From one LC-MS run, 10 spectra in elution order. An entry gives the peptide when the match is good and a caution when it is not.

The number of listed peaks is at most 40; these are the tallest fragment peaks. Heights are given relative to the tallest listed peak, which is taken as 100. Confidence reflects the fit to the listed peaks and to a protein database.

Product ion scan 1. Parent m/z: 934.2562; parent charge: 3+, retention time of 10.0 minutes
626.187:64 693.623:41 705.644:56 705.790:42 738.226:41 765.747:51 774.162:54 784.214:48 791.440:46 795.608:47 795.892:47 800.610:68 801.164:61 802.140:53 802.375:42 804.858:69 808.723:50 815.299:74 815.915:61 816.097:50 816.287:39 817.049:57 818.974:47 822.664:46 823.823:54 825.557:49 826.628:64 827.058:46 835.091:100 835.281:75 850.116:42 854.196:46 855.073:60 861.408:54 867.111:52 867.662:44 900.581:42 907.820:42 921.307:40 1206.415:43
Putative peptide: unidentified

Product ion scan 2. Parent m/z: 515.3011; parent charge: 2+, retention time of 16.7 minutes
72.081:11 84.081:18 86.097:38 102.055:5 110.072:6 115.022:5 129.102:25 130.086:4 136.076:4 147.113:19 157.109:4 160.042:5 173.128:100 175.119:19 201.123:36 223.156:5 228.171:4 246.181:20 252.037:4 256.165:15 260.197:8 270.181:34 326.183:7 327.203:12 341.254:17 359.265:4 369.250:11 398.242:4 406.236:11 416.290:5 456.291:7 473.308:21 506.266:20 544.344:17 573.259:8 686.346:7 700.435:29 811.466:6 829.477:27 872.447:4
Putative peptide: SLEGVAPTKK (very likely, 95%)
Fragment matches: 72.081 imm(V), 84.081 imm(K-NH3), 86.097 imm(L/I), 102.055 imm(E), 129.102 y1-H2O, 130.086 y1-NH3, 147.113 y1, 173.128 a2, 201.123 b2, 327.203 int PTK, 398.242 int APTK, 406.236 y8-H2O²⁺, 473.308 y4, 544.344 y5, 700.435 y7, 811.466 y8-H2O, 829.477 y8
Likely co-fragmented peptide: RSEAELPAR (2+), giving 175.119 y1, 456.291 y4, 573.259 b5, 686.346 b6, 872.447 y8

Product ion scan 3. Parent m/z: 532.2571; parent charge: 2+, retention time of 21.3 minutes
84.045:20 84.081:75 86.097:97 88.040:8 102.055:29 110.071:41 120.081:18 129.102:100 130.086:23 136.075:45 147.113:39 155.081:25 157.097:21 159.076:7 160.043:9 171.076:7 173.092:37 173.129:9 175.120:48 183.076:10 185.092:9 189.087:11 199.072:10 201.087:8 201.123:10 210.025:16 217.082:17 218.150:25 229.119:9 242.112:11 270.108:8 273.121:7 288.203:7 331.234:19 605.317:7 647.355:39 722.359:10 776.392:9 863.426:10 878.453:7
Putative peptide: EASEGC[+57.0215]VLAK (very likely, 95%)
Fragment matches: 84.045 imm(E-H2O), 84.081 imm(K-NH3), 86.097 imm(L/I), 102.055 a1, 129.102 y1-H2O, 130.086 y1-NH3, 147.113 y1, 173.092 a2, 183.076 b2-H2O, 201.087 b2, 201.123 y2-NH3, 218.150 y2, 270.108 b3-H2O, 331.234 y3, 647.355 y6, 776.392 y7, 863.426 y8

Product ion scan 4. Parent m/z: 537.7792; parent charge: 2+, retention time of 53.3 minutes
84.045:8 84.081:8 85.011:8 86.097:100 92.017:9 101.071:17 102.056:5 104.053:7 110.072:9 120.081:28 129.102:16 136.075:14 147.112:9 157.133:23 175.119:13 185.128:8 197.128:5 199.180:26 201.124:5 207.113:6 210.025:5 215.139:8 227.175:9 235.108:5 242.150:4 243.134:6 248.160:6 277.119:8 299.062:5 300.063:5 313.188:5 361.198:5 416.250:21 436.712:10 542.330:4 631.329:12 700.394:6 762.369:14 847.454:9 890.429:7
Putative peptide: ALQMGNVWR (very likely, 85%)
Fragment matches: 84.045 imm(Q-NH3), 86.097 imm(L/I), 101.071 imm(Q), 104.053 imm(M), 157.133 a2, 175.119 y1, 185.128 b2, 242.150 int LQ, 313.188 b3, 361.198 y2, 631.329 y5, 762.369 y6, 890.429 y7

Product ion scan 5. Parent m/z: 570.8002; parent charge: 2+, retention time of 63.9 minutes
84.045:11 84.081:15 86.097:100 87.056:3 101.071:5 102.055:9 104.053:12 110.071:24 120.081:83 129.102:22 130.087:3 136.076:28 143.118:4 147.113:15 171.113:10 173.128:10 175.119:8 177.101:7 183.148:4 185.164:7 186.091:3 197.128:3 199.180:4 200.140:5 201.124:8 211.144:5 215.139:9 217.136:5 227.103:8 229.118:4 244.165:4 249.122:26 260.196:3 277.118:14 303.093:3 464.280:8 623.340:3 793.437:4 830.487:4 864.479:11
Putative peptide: FEAGISFIEK (likely, 65%)
Fragment matches: 84.045 imm(E-H2O), 84.081 imm(K-NH3), 86.097 imm(L/I), 102.055 imm(E), 120.081 imm(F), 129.102 y1-H2O, 130.087 y1-NH3, 143.118 int GI-CO, 147.113 y1, 171.113 int GI, 173.128 int IS-CO, 201.124 int IS, 249.122 a2, 277.118 b2, 623.340 y5, 793.437 y7, 864.479 y8

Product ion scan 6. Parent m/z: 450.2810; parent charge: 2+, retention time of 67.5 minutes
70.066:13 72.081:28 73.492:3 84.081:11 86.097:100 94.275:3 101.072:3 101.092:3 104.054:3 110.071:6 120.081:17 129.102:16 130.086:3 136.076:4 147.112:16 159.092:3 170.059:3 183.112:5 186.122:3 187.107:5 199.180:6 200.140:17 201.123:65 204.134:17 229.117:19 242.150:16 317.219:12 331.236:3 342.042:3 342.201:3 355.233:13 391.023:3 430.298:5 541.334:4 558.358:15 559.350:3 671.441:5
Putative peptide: DLIQIIGK (near certain, 98%)
Fragment matches: 84.081 imm(K-NH3), 86.097 imm(L/I), 101.072 imm(Q), 129.102 y1-H2O, 130.086 y1-NH3, 147.112 y1, 186.122 y2-H2O, 187.107 y2-NH3, 201.123 a2, 204.134 y2, 229.117 b2, 242.150 int IQ, 317.219 y3, 342.201 b3, 355.233 int LIQ, 430.298 y4, 541.334 y5-NH3, 558.358 y5, 671.441 y6

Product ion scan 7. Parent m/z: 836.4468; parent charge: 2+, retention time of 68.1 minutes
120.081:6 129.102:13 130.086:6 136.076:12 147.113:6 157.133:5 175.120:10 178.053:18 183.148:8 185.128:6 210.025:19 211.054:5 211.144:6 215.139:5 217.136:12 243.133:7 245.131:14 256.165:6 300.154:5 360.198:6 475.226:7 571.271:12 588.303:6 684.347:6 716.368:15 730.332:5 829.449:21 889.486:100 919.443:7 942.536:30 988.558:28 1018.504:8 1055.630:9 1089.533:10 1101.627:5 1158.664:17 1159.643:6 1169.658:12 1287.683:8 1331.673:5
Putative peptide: not identified

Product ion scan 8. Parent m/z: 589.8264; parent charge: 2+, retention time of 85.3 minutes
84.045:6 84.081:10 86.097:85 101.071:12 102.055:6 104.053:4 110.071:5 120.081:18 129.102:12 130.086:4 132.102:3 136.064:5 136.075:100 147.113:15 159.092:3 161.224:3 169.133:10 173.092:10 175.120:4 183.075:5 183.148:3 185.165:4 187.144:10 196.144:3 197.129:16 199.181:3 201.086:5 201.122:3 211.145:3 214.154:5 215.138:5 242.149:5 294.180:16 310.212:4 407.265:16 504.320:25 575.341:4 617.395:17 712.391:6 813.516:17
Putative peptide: DSYPVLPIFK (very likely, 90%)
Fragment matches: 84.081 imm(K-NH3), 86.097 imm(L/I), 120.081 imm(F), 129.102 y1-H2O, 130.086 y1-NH3, 136.075 imm(Y), 147.113 y1, 169.133 int PV-CO, 183.148 int LP-CO, 197.129 int PV, 211.145 int LP, 294.180 y2, 310.212 int PVL, 407.265 y3, 504.320 y4, 617.395 y5, 813.516 y7

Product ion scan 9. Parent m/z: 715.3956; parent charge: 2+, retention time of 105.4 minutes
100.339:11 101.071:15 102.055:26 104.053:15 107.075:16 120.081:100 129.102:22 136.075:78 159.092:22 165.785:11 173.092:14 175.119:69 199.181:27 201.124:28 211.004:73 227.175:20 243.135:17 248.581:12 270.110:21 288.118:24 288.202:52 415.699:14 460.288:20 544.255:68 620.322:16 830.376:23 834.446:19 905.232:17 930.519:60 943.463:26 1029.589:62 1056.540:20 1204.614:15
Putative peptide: ATDIVDELIATIR (very likely, 90%)
Fragment matches: 102.055 imm(E), 173.092 b2, 175.119 y1, 270.110 b3-H2O, 288.118 b3, 288.202 y2, 460.288 y4, 930.519 y8, 1029.589 y9

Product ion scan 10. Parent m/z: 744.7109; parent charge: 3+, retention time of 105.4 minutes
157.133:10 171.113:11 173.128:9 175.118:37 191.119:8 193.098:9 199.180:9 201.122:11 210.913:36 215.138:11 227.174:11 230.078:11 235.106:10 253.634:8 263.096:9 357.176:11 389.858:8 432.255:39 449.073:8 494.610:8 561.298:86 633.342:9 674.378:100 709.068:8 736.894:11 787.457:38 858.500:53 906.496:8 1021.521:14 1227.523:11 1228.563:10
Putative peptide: IGYTTYDALNDFALLESAVR (very likely, 90%)
Fragment matches: 171.113 b2, 175.118 y1, 199.180 int LL-CO, 227.174 int LL, 230.078 int ND, 432.255 y4, 561.298 y5, 674.378 y6, 787.457 y7, 858.500 y8

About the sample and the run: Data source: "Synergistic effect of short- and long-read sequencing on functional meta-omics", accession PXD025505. The study compares short-read, long-read and hybrid metagenomic assemblies for gene and protein prediction. For one human fecal sample from a healthy volunteer, metatranscriptomic and metaproteomic data were used to check the metagenome-based protein predictions. The single metaproteomic run is searched against the predicted protein databases. The sample: organism: human gut metagenome; material: feces; clinical group: healthy; extract: protein fraction from sequential DNA/RNA/protein extraction, in-gel tryptic digest. Proteins were cut into peptides with trypsin. Measurements were performed with Q Exactive HF as the instrument.